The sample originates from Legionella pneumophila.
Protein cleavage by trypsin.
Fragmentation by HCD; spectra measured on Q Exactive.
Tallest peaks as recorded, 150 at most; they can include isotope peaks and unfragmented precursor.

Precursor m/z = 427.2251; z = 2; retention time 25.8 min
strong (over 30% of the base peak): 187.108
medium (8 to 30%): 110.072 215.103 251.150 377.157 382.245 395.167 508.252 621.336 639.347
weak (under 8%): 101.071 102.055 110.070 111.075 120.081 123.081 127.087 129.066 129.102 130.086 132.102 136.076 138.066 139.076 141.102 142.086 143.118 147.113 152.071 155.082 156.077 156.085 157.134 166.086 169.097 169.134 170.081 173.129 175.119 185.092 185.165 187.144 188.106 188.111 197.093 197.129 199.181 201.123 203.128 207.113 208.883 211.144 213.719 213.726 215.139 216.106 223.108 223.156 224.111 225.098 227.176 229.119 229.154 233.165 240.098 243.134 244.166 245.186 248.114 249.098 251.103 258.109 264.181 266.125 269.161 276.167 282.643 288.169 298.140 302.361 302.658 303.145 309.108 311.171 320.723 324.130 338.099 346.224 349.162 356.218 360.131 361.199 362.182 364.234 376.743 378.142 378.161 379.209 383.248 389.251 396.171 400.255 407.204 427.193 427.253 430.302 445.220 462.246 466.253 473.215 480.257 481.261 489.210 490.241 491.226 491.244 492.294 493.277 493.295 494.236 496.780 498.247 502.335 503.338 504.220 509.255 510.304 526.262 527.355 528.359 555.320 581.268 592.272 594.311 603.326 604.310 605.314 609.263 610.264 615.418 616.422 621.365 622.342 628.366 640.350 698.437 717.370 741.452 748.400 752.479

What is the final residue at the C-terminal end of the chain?
Leucine or isoleucine, written L/I.

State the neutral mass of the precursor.
852.436 Da, found by subtracting 1.00728 from the m/z and multiplying the difference by 2.

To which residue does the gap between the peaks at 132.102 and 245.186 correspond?
The spacing of 113.084 matches leucine or isoleucine (L/I), whose residue mass is 113.084.

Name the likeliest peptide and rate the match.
{"DVEQHLL": "confident"}

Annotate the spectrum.
a2+ = 187.108 | internal-EQH = 395.167 | y3+ = 382.245 | imm H = 110.072 | internal-EQH-H2O = 377.157 | y5+ = 639.347 | b2+ = 215.103 | internal-EQHL = 508.252 | y5-H2O+ = 621.336 | internal-HL = 251.150 | a2+ iso1 = 188.111 | y4-NH3+ = 493.277 | y1+ = 132.102 | internal-VE-CO = 201.123 | y5+ iso1 = 640.350 | y4-H2O+ = 492.294 | internal-HL-CO = 223.156 | internal-QH = 266.125 | internal-EQH iso1 = 396.171 | y4+ = 510.304 | y5-H2O+ iso1 = 622.342 | internal-QHL = 379.209 | internal-EQHL iso1 = 509.255 | imm E = 102.055 | internal-EQH-H2O iso1 = 378.161 | b5+ = 609.263 | y3+ iso1 = 383.248 | y2+ = 245.186 | internal-VE = 229.119 | y2-H2O+ = 227.176 | b2+ iso1 = 216.106 | imm Q = 101.071 | y6-NH3++ = 361.199 | b2-H2O+ = 197.093 | internal-EQ-H2O = 240.098 | internal-VEQH = 494.236 | y4-H2O+ iso1 = 493.295 | b5+ iso1 = 610.264 | y3-H2O+ = 364.234 | y5-H2O++ = 311.171 | a5+ = 581.268 | imm H iso1 = 111.075 | internal-EQ = 258.109

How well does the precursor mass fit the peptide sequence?
We calculate m/z 427.2243, so the error is +1.8 ppm.

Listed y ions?
y1, y2, y3, y4 and y5.